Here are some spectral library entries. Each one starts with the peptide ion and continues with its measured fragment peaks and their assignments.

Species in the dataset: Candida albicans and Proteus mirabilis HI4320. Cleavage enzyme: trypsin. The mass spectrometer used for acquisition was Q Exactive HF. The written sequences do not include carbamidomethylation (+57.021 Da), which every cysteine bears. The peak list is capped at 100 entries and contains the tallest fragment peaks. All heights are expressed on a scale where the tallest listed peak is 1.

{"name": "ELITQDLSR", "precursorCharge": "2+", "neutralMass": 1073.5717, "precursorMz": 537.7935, "moz": [120.081,127.087,129.066,129.103,130.087,136.076,141.066,143.118,144.081,147.113,153.102,155.082,155.118,157.097,158.093,159.077,169.134,170.118,173.092,173.129,175.119,181.097,183.113,185.092,186.124,187.071,187.107,187.145,193.097,197.129,199.180,201.124,204.135,207.113,212.104,214.158,215.139,219.116,225.123,229.120,230.114,235.107,243.135,244.093,245.096,245.124,250.119,253.167,262.151,263.102,267.115,268.130,283.144,288.134,288.203,299.063,301.151,310.181,319.162,321.156,332.126,338.183,344.169,345.142,354.219,371.241,372.187,375.236,390.198,456.254,458.233,490.265,519.243,529.310,586.306,597.346,598.368,600.342,601.284,618.321,625.310,628.336,633.323,643.321,652.342,687.379,697.364,701.354,715.374,719.370,726.399,733.398,742.392,747.361,752.375,762.392,825.425,832.459,873.458,977.472], "rel_int": [1.00,0.05,0.08,0.30,0.11,0.28,0.05,0.04,0.05,0.15,0.08,0.09,0.07,0.16,0.17,0.07,0.08,0.04,0.05,0.07,0.63,0.07,0.07,0.11,0.06,0.06,0.04,0.13,0.04,0.19,0.07,0.24,0.27,0.22,0.05,0.04,0.69,0.06,0.08,0.10,0.05,0.08,0.23,0.05,0.11,0.07,0.05,0.12,0.10,0.05,0.11,0.10,0.06,0.04,0.05,0.05,0.04,0.04,0.20,0.12,0.05,0.05,0.04,0.09,0.06,0.09,0.05,0.25,0.10,0.09,0.05,0.23,0.09,0.05,0.06,0.08,0.06,0.09,0.06,0.24,0.05,0.07,0.05,0.41,0.06,0.09,0.13,0.05,0.10,0.60,0.09,0.08,0.33,0.05,0.05,0.06,0.20,0.24,0.04,0.06], "ann": ["","","","","","","","","","","","","","","y1-NH3","","","","","","y1","","","","","","","","","","","","","","","","a2","","b2-H2O","","","","b2","","","y2-NH3","","","y2","","","","","","","","y5-NH3^2","","","","","","","int. TQD","","","","y3","","","","y4","","","","","","","","y5","","","","","","","","y6-H2O","","y6","","","","","","","","y7","",""]}
Est. probability: 0.99

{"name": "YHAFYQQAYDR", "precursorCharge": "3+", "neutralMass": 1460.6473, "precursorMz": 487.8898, "moz": [120.081,128.107,129.067,129.103,130.087,136.076,141.066,141.102,143.118,147.113,155.081,155.118,157.097,157.134,158.093,159.077,166.061,169.097,169.134,171.113,171.150,173.129,175.119,183.114,183.150,185.093,185.129,185.165,186.123,187.071,187.109,187.144,195.089,197.128,199.110,199.144,201.124,204.135,207.112,209.103,212.104,215.140,216.731,217.137,227.105,227.140,229.119,233.166,240.097,242.149,246.183,251.150,253.094,258.146,260.198,261.156,268.167,271.177,273.123,284.104,288.203,290.147,296.198,301.130,317.219,341.193,354.157,356.180,372.167,373.215,377.192,384.170,436.184,442.281,453.208,456.219,472.289,491.240,513.316,518.257,519.236,520.247,524.248,545.335,555.291,601.329,618.337,631.379,635.284,652.305,665.330,682.297,695.419,698.382,733.411,746.314,749.369,762.379,832.476,880.405], "rel_int": [0.48,0.11,0.08,0.64,0.34,1.00,0.06,0.20,0.21,0.37,0.13,0.07,0.07,0.11,0.12,0.06,0.13,0.16,0.25,0.12,0.10,0.24,0.84,0.11,0.05,0.08,0.06,0.07,0.13,0.06,0.08,0.37,0.05,0.24,0.06,0.08,0.26,0.29,0.06,0.08,0.07,0.15,0.06,0.06,0.07,0.07,0.08,0.08,0.05,0.07,0.06,0.06,0.07,0.05,0.11,0.08,0.08,0.08,0.10,0.11,0.05,0.10,0.10,0.59,0.06,0.13,0.06,0.05,0.71,0.05,0.06,0.08,0.06,0.14,0.27,0.06,0.09,0.12,0.07,0.07,0.20,0.09,0.32,0.06,0.07,0.11,0.06,0.08,0.13,0.11,0.07,0.06,0.06,0.12,0.06,0.10,0.11,0.06,0.08,0.11], "ann": ["immonium F","","","","","immonium Y","","","","","","","","","y1-NH3","","","","","","","","y1","","","","","","","","","","","","","","","","","","","","","","y3^2","","","","","","","","","","","","","","y2-NH3","","","y2","","b2","","","b3-H2O","","b3","","","","y3-NH3","","y3","","","a4","","","b4","","y4","","","","","","y5-NH3","y5","","b5","","","","","","","",""]}
Est. probability: 0.99

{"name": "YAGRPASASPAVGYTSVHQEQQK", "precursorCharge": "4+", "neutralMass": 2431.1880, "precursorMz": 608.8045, "moz": [120.081,129.102,130.087,136.076,141.102,143.118,147.113,155.118,157.097,169.097,169.134,171.113,175.119,183.113,185.092,186.124,193.097,197.129,200.139,201.123,204.135,207.113,221.093,228.134,229.119,235.107,254.150,256.130,257.161,258.144,266.125,268.165,276.137,283.177,301.187,304.129,322.140,325.189,326.147,327.157,386.206,406.211,424.218,429.282,431.211,448.230,523.287,532.272,540.281,541.295,545.270,574.302,576.315,611.325,627.321,642.326,643.305,652.811,653.322,660.332,668.349,675.366,678.356,680.345,685.339,698.359,700.357,702.350,703.353,705.356,746.394,750.378,755.347,774.388,775.404,776.430,777.434,780.366,792.397,795.407,797.391,798.918,833.427,843.408,861.421,888.414,890.543,896.457,918.475,941.425,983.497,991.529,1001.506,1022.464,1029.511,1030.485,1055.544,1084.535,1304.628,1305.613], "rel_int": [0.07,0.33,0.13,1.00,0.43,0.10,0.19,0.24,0.08,0.47,0.51,0.05,0.17,0.20,0.06,0.08,0.17,0.15,0.99,0.15,0.10,0.20,0.08,0.14,0.14,0.08,0.06,0.08,0.05,0.08,0.07,0.06,0.05,0.07,0.55,0.06,0.06,0.07,0.09,0.06,0.09,0.08,0.08,0.05,0.06,0.13,0.06,0.13,0.05,0.05,0.17,0.15,0.08,0.05,0.10,0.05,0.08,0.09,0.06,0.15,0.06,0.05,0.07,0.05,0.07,0.09,0.11,0.06,0.12,0.05,0.20,0.05,0.05,0.21,0.11,0.12,0.13,0.05,0.06,0.05,0.28,0.08,0.26,0.15,0.30,0.07,0.07,0.06,0.08,0.06,0.12,0.05,0.09,0.07,0.08,0.06,0.07,0.10,0.07,0.05], "ann": ["","y1-H2O","y1-NH3","immonium Y","","","y1","","","","","","","","","","","","","","","a2","","","","b2","","int. PAS","y2-H2O","y2-NH3","","int. PAV","","","","int. GYT-H2O","int. GYT","","","","y3-NH3","","","","b9^2","b4","","y4","","","","","","","","y5-H2O","y5-NH3","y11^2","","y5","","","","","b7-H2O","","","y12^2","b7","","a8","","","b8","","","","y6-NH3","","","y6","","a9","b9-H2O","b9","","","y7","","","y8","","","","b11","","","y9","y11",""]}
Est. probability: 0.99

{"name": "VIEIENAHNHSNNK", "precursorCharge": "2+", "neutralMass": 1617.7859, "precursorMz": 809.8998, "moz": [129.102,130.206,147.112,150.236,175.117,185.165,197.127,200.100,202.084,203.464,206.088,213.159,215.139,225.122,243.134,244.091,244.130,252.108,260.408,261.155,323.137,342.202,375.200,455.285,462.229,478.353,574.241,581.276,599.289,679.290,713.334,729.376,833.370,850.389,904.389,1018.432,1035.470,1147.468,1164.500,1277.601,1281.117,1406.617], "rel_int": [0.20,0.04,0.07,0.04,0.06,1.00,0.07,0.04,0.04,0.04,0.04,0.69,0.22,0.07,0.23,0.05,0.04,0.09,0.03,0.06,0.04,0.43,0.08,0.05,0.16,0.04,0.05,0.05,0.13,0.05,0.13,0.04,0.08,0.10,0.04,0.05,0.12,0.06,0.10,0.07,0.05,0.07], "ann": ["y1-H2O","","y1","","","a2","","","","","","b2","int. IE-CO","int. IE-H2O","int. IE","int. EN","y2-NH3","int. HN","","y2","","b3","y3","b4","y4","","y10-NH3^2","y5-H2O","y5","","y6","","y7-NH3","y7","","","y9","","","y11","",""]}
Est. probability: 0.99

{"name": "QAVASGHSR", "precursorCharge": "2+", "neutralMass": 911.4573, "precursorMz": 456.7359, "moz": [129.102,130.087,147.113,154.097,155.082,172.108,175.119,177.292,180.090,182.093,183.077,188.373,200.104,218.388,219.113,244.169,254.150,262.152,281.161,282.146,283.111,299.173,310.176,393.214,439.208,543.265,596.290,597.279,614.304,678.210,713.374,714.362,781.831,784.391], "rel_int": [0.28,0.16,0.35,0.74,0.39,0.35,0.24,0.09,0.09,0.65,0.11,0.09,0.18,0.11,0.23,0.09,0.16,0.15,0.10,0.18,0.54,0.11,0.17,0.50,0.12,0.61,0.12,0.10,1.00,0.10,0.54,0.19,0.10,0.18], "ann": ["","","","","","a2","y1","","","b2-H2O","b2-NH3","","b2","","","","","y2","b3-H2O","b3-NH3","","b3","","","y4-NH3","y5","y6-H2O","y6-NH3","y6","","y7","","",""]}
Est. probability: 0.99